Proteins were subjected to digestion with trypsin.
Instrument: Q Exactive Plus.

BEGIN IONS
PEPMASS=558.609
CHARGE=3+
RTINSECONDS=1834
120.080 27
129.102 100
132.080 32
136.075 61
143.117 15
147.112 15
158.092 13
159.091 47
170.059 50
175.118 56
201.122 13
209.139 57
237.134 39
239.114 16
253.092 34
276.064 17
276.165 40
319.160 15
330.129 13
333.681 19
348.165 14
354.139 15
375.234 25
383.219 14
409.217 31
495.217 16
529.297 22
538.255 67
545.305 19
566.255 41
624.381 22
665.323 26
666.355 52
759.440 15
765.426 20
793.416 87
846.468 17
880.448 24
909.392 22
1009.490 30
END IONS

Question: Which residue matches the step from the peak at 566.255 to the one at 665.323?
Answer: Gap of 99.068 observed, consistent with residue mass 99.068 for valine (V).

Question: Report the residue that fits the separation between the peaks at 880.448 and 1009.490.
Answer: A residue mass of 129.043, that of glutamate (E), matches the observed gap of 129.042.

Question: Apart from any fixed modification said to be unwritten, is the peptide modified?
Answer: Nope.

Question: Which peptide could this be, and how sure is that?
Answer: HVEEAVEDVKESFR
Confidence: confident

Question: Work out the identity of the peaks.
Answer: Imm-F (120.08), y1-NH3 (158.09), y1 (175.12), a2 (209.14), b2 (237.13), internal-EEA (330.13), y5++ (333.68), b3-H2O (348.17), y6++ (383.22), y3 (409.22), b4 (495.22), y4 (538.26), b5 (566.26), b6 (665.32), y5 (666.36), y6 (765.43), y7 (880.45), b8 (909.39), y8 (1009.49)

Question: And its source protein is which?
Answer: Acetyl-coa carboxylase (ACC1, B7G7S4), residues 619 to 632.

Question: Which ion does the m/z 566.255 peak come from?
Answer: mz=566.255; ion=b5; description=the first 5 residues (HVEEA), charge 1+